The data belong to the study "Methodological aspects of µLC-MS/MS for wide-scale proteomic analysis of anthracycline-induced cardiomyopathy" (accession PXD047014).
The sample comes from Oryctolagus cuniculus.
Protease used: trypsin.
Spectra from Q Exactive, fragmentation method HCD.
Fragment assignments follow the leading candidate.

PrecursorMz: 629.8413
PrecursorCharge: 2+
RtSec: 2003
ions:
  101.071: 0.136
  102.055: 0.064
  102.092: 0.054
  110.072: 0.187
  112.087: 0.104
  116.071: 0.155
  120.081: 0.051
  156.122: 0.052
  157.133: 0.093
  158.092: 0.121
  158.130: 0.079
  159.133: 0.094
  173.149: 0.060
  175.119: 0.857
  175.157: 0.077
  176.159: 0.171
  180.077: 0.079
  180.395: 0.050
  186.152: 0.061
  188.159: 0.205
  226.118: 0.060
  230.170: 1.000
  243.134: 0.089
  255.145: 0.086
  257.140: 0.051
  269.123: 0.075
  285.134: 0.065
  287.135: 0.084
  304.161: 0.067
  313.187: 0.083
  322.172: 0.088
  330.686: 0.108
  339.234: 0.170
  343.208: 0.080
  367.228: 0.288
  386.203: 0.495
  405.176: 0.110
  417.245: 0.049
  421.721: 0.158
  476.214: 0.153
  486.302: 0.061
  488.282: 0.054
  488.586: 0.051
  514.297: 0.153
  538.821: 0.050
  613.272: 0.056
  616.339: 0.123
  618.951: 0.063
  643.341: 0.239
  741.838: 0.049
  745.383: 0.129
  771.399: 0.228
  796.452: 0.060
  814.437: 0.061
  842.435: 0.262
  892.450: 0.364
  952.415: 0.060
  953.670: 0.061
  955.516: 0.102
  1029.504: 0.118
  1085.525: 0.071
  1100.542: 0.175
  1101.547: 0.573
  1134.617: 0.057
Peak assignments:
immonium Q 101.071
immonium E 102.055
immonium H 110.072
immonium R-NH3 112.087
immonium F 120.081
y1-NH3 158.092
y1 175.119
whole tag 230.170
internal IE 243.134
y2-NH3 287.135
y2 304.161
internal QAI 313.187
a1 339.234
b1 367.228
b4^2+ 386.203
internal FEQ 405.176
y3 417.245
b5^2+ 421.721
internal FEQA 476.214
a2 486.302
y4 488.282
b2 514.297
y5 616.339
b3 643.341
y6 745.383
b4 771.399
a5 814.437
b5 842.435
y7 892.450
b6 955.516
Match: [TMT6plex]-HFEQAIER
Confidence: near certain, 99%
Modified residues: a TMT 6/10/11-plex tag on the N-terminus; Molecular formula: C53[13C]4H88N15[15N]O16; Precursor error: +0.9 ppm; Share of listed intensity explained: 65%; Backbone bonds with an ion: 7 of 7; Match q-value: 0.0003; Precursor neutral mass: 1257.668 Da